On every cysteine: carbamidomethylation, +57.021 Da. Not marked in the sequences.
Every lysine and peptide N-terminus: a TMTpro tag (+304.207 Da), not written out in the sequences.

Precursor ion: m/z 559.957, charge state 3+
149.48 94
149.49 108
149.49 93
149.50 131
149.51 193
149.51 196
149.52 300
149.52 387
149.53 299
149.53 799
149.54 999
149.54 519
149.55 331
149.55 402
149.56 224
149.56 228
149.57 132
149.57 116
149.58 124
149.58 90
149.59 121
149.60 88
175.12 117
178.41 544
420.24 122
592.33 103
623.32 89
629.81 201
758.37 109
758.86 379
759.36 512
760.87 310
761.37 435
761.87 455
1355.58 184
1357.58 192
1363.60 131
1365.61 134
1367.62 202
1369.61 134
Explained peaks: no assignments
Possible sequences: unassigned

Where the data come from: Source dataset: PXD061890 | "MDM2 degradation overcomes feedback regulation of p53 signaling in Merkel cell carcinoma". Sample species: Homo sapiens. Cleaved with trypsin. The instrument was Orbitrap Fusion Lumos, and the fragmentation method was HCD.